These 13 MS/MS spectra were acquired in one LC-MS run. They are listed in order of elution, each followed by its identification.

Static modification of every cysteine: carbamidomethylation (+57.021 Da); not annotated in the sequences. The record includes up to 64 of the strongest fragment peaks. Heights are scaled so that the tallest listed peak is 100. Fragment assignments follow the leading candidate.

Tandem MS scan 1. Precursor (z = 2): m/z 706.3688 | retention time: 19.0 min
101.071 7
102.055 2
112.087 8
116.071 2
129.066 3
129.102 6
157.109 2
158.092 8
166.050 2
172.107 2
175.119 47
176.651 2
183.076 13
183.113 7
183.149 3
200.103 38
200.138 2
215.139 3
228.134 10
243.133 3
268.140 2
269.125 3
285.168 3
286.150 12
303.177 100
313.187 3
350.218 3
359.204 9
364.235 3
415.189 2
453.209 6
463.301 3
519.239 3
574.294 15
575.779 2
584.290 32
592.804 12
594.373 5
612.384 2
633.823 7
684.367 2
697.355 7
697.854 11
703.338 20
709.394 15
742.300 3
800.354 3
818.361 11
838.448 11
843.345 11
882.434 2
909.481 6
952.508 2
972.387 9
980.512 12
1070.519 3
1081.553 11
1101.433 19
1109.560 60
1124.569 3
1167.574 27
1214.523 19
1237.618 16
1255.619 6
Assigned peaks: 175.119 y1, 303.177 y2, 574.294 y5, 703.338 y6, 818.361 y7, 592.804 y10++, 129.066 b2, 228.134 b3, 594.373 b6, 709.394 b7, 838.448 b8, 909.481 b9, 980.512 b10, 1109.560 b11, 1237.618 b12, 157.109 y1-H2O, 158.092 y1-NH3, 285.168 y2-H2O, 286.150 y2-NH3, 415.189 y3-NH3, 800.354 y7-H2O, 1070.519 y9-NH3, 1167.574 y10-NH3, 584.290 y10-NH3++, 633.823 y11-NH3++, 101.071 a2, 200.138 a3, 697.854 precursor-NH3++, 102.055 immonium E, 112.087 immonium R-NH3
Interpretation: GAVPLRDEAAEQR
Match probability: 0.99
Species: Myxococcus xanthus
Looks chimeric with: AQIEETSSDYDR (2+), giving 200.103 b2, 313.187 b3, 453.209 y3, 742.300 y6, 843.345 y7, 972.387 y8, 1101.433 y9, 1214.523 y10

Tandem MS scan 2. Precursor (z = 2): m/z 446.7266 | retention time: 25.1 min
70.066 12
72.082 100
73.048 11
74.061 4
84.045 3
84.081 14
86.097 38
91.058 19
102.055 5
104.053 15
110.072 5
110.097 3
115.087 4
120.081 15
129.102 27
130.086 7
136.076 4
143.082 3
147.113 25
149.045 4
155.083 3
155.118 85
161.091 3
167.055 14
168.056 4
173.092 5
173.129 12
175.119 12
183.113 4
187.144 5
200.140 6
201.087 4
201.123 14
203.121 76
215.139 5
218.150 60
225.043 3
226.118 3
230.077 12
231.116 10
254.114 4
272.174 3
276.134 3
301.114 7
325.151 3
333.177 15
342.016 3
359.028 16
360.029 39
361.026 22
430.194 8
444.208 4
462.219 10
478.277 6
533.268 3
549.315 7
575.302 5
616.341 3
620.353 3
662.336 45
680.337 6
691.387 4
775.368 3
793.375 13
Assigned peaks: 147.113 y1, 218.150 y2, 333.177 y3, 462.219 y4, 575.302 y5, 662.336 y6, 793.375 y7, 231.116 b2, 129.102 y1-H2O, 130.086 y1-NH3, 200.140 y2-H2O, 201.123 y2-NH3, 444.208 y4-H2O, 775.368 y7-H2O, 203.121 a2, 72.082 immonium V, 84.045 immonium E-H2O, 84.081 immonium K-NH3, 86.097 immonium L/I, 102.055 immonium E, 104.053 immonium M
Interpretation: VMSLEDAK
Match probability: 0.99
Species: Myxococcus xanthus

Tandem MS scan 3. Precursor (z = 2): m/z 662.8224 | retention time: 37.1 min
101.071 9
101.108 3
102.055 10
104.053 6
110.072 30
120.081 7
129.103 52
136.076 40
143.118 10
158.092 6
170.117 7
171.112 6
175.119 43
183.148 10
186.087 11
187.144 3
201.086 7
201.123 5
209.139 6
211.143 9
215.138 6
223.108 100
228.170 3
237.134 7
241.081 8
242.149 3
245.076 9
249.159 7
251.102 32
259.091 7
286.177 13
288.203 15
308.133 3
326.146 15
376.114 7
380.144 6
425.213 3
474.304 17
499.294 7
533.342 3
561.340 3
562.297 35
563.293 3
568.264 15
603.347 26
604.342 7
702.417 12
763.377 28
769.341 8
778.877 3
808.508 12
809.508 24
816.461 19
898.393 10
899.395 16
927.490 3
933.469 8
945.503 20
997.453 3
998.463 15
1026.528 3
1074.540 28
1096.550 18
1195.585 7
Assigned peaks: 175.119 y1, 288.203 y2, 474.304 y4, 603.347 y5, 702.417 y6, 816.461 y7, 945.503 y8, 1074.540 y9, 251.102 b2, 380.144 b3, 158.092 y1-NH3, 927.490 y8-H2O, 223.108 a2, 241.081 int(EE-H2O), 259.091 int(EE), 102.055 immonium E, 136.076 immonium Y
Interpretation: SYEENVESVIR
Match probability: 0.99
Species: Myxococcus xanthus

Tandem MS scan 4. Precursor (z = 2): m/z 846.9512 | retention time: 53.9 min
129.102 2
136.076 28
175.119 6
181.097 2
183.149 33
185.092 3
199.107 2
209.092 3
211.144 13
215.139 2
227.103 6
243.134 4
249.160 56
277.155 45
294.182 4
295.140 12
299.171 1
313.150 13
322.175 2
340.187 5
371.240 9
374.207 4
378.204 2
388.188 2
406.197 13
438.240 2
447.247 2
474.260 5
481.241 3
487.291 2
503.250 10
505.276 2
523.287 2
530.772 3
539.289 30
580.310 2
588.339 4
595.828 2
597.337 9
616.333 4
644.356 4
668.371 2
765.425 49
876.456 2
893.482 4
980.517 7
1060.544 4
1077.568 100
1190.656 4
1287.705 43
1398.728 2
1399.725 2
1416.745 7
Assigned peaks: 175.119 y1, 371.240 y3, 597.337 y5, 668.371 y6, 765.425 y7, 893.482 y8, 447.247 y8++, 980.517 y9, 1077.568 y10, 539.289 y10++, 1190.656 y11, 595.828 y11++, 1287.705 y12, 644.356 y12++, 1416.745 y13, 277.155 b2, 406.197 b3, 503.250 b4, 616.333 b5, 580.310 y5-NH3, 374.207 y7-H2O++, 876.456 y8-NH3, 438.240 y8-H2O++, 1060.544 y10-NH3, 530.772 y10-NH3++, 1398.728 y13-H2O, 1399.725 y13-NH3, 388.188 b3-H2O, 249.160 a2, 378.204 a3, 588.339 a5, 183.149 int(PI-CO), 185.092 int(PS), 199.107 int(EP-CO), 209.092 int(EP-H2O), 211.144 int(PI), 215.139 int(LE-CO), 227.103 int(EP), 243.134 int(LE), 295.140 int(PSQ-H2O), 313.150 int(PSQ), 322.175 int(LEP-H2O), 340.187 int(LEP), 481.241 int(PSQPA), 523.287 int(PIPSQ), 136.076 immonium Y
Interpretation: YLEPIPSQPAPEPVR
Match probability: 0.99
Species: Myxococcus xanthus

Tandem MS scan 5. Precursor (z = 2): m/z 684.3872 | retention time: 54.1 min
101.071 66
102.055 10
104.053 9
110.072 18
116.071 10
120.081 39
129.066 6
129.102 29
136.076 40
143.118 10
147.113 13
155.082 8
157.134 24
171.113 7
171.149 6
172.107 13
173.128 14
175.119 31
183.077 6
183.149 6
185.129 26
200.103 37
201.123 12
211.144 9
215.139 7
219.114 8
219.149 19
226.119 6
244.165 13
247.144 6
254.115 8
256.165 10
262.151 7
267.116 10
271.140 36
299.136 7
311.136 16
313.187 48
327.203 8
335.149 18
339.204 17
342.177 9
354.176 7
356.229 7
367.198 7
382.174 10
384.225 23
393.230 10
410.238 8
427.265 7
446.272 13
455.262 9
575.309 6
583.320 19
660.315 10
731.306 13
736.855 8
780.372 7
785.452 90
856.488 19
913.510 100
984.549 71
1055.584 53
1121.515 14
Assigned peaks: 175.119 y1, 262.151 y2, 446.272 y4, 575.309 y5, 785.452 y7, 393.230 y7++, 856.488 y8, 913.510 y9, 984.549 y10, 1055.584 y11, 185.129 b2, 313.187 b3, 384.225 b4, 455.262 b5, 583.320 b7, 367.198 b4-NH3, 157.134 a2, 356.229 a4, 427.265 a5, 129.066 int(AG), 172.107 int(AQ-CO), 173.128 int(LS-CO), 183.149 int(PL-CO), 200.103 int(AQ), 201.123 int(LS), 211.144 int(PL), 226.119 int(GAP), 271.140 int(AQA), 339.204 int(GAPL), 342.177 int(AQAA), 101.071 immonium Q, 102.055 immonium E
Interpretation: LAQAAGAPLEALSR
Match probability: 0.99
Species: Myxococcus xanthus

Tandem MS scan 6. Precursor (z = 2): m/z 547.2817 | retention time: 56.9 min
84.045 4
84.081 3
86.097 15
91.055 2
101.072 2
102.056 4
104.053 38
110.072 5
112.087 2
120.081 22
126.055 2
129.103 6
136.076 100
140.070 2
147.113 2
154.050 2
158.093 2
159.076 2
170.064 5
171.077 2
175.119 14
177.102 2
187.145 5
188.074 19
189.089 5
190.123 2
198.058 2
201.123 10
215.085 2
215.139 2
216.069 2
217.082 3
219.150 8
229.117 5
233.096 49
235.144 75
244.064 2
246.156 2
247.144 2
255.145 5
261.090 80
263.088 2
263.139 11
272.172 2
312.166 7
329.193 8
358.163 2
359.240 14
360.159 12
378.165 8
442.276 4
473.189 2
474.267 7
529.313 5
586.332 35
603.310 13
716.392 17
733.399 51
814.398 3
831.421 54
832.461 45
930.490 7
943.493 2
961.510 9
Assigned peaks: 175.119 y1, 246.156 y2, 359.240 y3, 474.267 y4, 603.310 y5, 716.392 y6, 831.421 y7, 930.490 y8, 263.139 b2, 378.165 b3, 158.093 y1-NH3, 814.398 y7-NH3, 360.159 b3-H2O, 235.144 a2, 201.123 int(DI-CO), 229.117 int(DI), 358.163 int(DIE), 473.189 int(DIED), 84.045 immonium E-H2O, 86.097 immonium L/I, 102.056 immonium E, 112.087 immonium R-NH3, 136.076 immonium Y
Interpretation: YVDIEDLAR
Match probability: 0.99
Species: Myxococcus xanthus
Looks chimeric with: MEVFGSLGPR (2+), giving 261.090 b2, 272.172 y2, 329.193 y3, 442.276 y4, 529.313 y5, 586.332 y6, 733.399 y7, 961.510 y9

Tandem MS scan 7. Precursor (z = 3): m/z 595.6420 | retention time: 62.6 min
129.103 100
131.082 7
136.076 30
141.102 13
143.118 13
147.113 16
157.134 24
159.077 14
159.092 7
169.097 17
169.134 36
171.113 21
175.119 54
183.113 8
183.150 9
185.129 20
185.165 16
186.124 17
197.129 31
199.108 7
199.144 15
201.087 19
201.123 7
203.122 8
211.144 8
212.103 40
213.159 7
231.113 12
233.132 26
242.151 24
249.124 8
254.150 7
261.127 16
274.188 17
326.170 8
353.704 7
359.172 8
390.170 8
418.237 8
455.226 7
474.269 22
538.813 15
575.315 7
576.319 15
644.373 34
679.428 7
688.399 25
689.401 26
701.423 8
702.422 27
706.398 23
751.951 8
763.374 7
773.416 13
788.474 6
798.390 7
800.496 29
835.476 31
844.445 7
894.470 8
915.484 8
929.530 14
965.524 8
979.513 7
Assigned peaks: 175.119 y1, 274.188 y2, 474.269 y4, 644.373 y6, 773.416 y7, 844.445 y8, 915.484 y9, 185.129 b2, 157.134 a2
Interpretation: LAEGVQAEAAAEGLAEVR via the M+1 peak
Match probability: 0.90

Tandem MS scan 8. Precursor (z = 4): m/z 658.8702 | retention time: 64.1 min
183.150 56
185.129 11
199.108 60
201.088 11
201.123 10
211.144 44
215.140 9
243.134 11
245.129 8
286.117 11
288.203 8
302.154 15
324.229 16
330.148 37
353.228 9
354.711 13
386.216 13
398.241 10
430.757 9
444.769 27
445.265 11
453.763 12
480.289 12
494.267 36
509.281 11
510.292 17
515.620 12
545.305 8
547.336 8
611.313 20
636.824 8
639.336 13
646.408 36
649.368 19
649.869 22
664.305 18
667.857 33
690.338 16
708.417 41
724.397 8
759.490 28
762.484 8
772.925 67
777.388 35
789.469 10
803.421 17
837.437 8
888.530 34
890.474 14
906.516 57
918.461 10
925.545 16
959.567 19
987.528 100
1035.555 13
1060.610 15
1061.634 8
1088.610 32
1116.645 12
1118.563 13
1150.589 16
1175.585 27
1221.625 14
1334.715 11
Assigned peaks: 398.241 y4, 708.417 y7, 354.711 y7++, 906.516 y9, 453.763 y9++, 1035.555 y10, 1150.589 y11, 1221.625 y12, 611.313 y12++, 1334.715 y13, 667.857 y13++, 724.397 y14++, 772.925 y15++, 515.620 y15+++, 837.437 y16++, 353.228 b3, 547.336 b5, 646.408 b6, 759.490 b7, 888.530 b8, 444.769 b8++, 959.567 b9, 480.289 b9++, 1088.610 b10, 649.869 b12++, 509.281 y10-H2O++, 1060.610 a10, 183.150 int(PI-CO), 185.129 int(LA), 199.108 int(PT), 201.088 int(EA), 211.144 int(PI), 215.140 int(LE-CO), 243.134 int(LE), 324.229 int(PIL), 510.292 int(PVLEA), 639.336 int(PVLEAE)
Interpretation: VPRPPVLEAEPILADEPTPGRPGPK
Match probability: 0.99
Species: Myxococcus xanthus

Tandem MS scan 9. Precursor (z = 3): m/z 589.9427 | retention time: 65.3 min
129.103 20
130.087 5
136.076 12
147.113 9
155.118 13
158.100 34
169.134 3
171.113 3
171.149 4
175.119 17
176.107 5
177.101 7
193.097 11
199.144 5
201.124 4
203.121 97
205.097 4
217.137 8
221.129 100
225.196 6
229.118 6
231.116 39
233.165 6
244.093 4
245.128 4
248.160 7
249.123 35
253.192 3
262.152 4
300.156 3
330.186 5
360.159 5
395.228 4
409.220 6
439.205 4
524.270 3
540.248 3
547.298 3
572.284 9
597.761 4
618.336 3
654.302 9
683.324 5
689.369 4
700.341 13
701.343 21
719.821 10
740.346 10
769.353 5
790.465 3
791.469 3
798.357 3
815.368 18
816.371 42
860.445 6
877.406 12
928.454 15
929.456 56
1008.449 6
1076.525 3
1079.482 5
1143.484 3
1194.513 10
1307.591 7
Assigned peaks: 147.113 y1, 248.160 y2, 395.228 y3, 524.270 y4, 740.346 y6, 877.406 y7, 439.205 y7++, 1008.449 y8, 1079.482 y9, 540.248 y9++, 1194.513 y10, 597.761 y10++, 1307.591 y11, 654.302 y11++, 719.821 y12++, 769.353 y13++, 231.116 b2, 330.186 b3, 129.103 y1-H2O, 130.087 y1-NH3, 203.121 a2, 300.156 int(LDA), 360.159 int(MLD)
Interpretation: MVVMLDAMHSEEFTK
Match probability: 0.99
Species: Myxococcus xanthus

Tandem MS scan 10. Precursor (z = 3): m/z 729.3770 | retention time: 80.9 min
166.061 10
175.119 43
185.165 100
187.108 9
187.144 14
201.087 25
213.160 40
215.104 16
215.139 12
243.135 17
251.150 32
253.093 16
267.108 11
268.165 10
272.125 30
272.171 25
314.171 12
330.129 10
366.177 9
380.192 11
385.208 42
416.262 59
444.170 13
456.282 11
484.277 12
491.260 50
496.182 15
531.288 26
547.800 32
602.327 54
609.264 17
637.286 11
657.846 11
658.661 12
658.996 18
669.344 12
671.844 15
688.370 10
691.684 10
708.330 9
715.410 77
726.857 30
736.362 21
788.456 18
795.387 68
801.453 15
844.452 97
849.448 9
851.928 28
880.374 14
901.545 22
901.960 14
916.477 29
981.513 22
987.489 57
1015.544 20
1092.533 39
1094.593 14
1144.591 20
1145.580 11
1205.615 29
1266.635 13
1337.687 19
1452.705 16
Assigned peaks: 175.119 y1, 416.262 y4, 531.288 y5, 602.327 y6, 715.410 y7, 844.452 y8, 981.513 y9, 491.260 y9++, 1094.593 y10, 547.800 y10++, 1266.635 y12, 1337.687 y13, 669.344 y13++, 1452.705 y14, 726.857 y14++, 795.387 y15++, 851.928 y16++, 987.489 y19++, 658.661 y19+++, 691.684 y20+++, 213.160 b2, 385.208 b4, 484.277 b5, 849.448 b8, 1092.533 b11, 1205.615 b12, 671.844 b13++, 736.362 b14++, 185.165 a2, 456.282 a5, 187.108 int(DV-CO), 215.104 int(DV), 215.139 int(EL-CO), 243.135 int(EL), 251.150 int(LH), 253.093 int(HD), 267.108 int(HE), 272.125 int(VGD), 314.171 int(ELA), 366.177 int(LHD), 380.192 int(LHE), 658.996 y19+++ M+1
Interpretation: LVGDVLHDAGDLHELADAVAR
Match probability: 0.99
Species: Myxococcus xanthus

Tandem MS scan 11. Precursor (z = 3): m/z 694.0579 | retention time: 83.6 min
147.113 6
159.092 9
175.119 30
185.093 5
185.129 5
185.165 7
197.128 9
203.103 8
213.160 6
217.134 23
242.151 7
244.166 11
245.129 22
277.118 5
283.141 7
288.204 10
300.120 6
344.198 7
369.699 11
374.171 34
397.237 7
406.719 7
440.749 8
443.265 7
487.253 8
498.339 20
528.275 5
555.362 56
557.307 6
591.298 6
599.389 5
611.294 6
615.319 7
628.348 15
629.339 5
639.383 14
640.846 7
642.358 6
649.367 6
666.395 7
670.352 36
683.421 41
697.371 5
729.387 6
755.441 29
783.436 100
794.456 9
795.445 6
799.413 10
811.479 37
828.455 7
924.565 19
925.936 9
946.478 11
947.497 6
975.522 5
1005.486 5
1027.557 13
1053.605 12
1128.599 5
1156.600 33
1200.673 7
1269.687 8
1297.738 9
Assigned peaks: 175.119 y1, 288.204 y2, 498.339 y4, 555.362 y5, 683.421 y6, 811.479 y7, 924.565 y8, 1053.605 y9, 1200.673 y10, 1297.738 y11, 649.367 y11++, 528.275 b4, 670.352 b6, 783.436 b7, 440.749 b8++, 1027.557 b9, 1156.600 b10, 1269.687 b11, 666.395 y6-NH3, 794.456 y7-NH3, 975.522 y17-NH3++, 642.358 a6, 755.441 a7, 1128.599 a10, 185.129 int(AL), 217.134 int(PF-CO), 242.151 int(LQ), 245.129 int(PF), 277.118 int(FE), 283.141 int(QGP), 374.171 int(PFE), 487.253 int(LPFE), 615.319 int(PFELQ)
Interpretation: LREEAALPFELQQGPLLR
Match probability: 0.99
Species: Myxococcus xanthus

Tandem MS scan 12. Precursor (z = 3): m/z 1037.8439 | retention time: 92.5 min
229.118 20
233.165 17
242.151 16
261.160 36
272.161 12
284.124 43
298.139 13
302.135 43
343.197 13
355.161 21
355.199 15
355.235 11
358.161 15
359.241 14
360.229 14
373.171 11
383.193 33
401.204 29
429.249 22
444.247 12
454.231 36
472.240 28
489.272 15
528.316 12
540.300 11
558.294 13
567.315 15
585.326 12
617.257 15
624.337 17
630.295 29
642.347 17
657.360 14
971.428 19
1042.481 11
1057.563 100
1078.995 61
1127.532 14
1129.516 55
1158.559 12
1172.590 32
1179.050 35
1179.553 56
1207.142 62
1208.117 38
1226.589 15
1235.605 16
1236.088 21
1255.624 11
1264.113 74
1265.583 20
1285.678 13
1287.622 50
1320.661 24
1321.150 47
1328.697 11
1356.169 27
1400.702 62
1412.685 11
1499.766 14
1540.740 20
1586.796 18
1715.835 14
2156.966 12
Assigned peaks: 630.295 y6, 373.171 y7++, 971.428 y9, 1127.532 y10, 1226.589 y11, 1412.685 y12, 1540.740 y13, 2156.966 y18, 1078.995 y18++, 1129.516 y19++, 1179.050 y20++, 1235.605 y21++, 1264.113 y22++, 1320.661 y23++, 1356.169 y24++, 302.135 b3, 401.204 b4, 472.240 b5, 585.326 b6, 642.347 b7, 284.124 b3-H2O, 383.193 b4-H2O, 454.231 b5-H2O, 567.315 b6-H2O, 624.337 b7-H2O, 444.247 a5, 242.151 int(AVA), 272.161 int(TAV), 343.197 int(TAVA), 355.161 int(PEQ), 355.235 int(AVAL), 617.257 int(PEQFD), 1179.553 y20++ M+1
Interpretation: ETAVALGLVTPEQFDQWVRPEDMTGHKG
Match probability: 0.99
Species: Myxococcus xanthus
Looks chimeric with: FLVESVLDDPSLNTADALR (2+), giving 261.160 b2, 359.241 y3, 360.229 b3, 489.272 b4, 1057.563 y10, 1172.590 y11, 1287.622 y12, 1400.702 y13, 1499.766 y14, 1586.796 y15

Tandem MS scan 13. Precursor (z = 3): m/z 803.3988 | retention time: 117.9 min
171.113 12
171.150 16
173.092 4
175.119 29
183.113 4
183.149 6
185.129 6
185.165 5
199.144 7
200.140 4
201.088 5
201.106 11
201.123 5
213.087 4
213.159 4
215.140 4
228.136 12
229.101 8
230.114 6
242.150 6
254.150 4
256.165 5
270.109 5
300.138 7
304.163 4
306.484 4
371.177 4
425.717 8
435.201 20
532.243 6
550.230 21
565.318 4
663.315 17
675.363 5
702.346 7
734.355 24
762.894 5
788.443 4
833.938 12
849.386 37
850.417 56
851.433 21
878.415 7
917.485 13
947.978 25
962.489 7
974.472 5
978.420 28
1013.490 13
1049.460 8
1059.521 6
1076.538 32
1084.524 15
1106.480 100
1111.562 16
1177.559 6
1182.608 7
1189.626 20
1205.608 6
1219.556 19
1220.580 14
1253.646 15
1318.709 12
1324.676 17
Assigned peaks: 175.119 y1, 304.163 y2, 435.201 y3, 550.230 y4, 663.315 y5, 734.355 y6, 849.386 y7, 978.420 y8, 1049.460 y9, 1106.480 y10, 1219.556 y11, 199.144 b2, 256.165 b3, 702.346 b7, 962.489 b9, 1076.538 b10, 1189.626 b11, 1059.521 b10-NH3, 171.150 a2, 171.113 int(LG), 173.092 int(AE-CO), 185.129 int(AI), 200.140 int(LN-CO), 201.088 int(AE), 213.087 int(PD), 228.136 int(LN), 242.150 int(LGA), 254.150 int(VGP), 270.109 int(GPD)
Interpretation: VVGPDYAFLNLLGAEDAIDMER
Match probability: 0.99
Species: Myxococcus xanthus
Looks chimeric with: MKVGFIGLGNMGLPMAASLAAAGHELTVWNR (4+), giving 675.363 y5, 788.443 y6, 917.485 y7, 1111.562 y9, 1182.608 y10, 1253.646 y11, 1318.709 b13, 1324.676 y12

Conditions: organism=Myxococcus xanthus DK 1622. Experimental condition: strain: DK1622 derivative. Protein digestion was performed with trypsin. Measured on Q Exactive.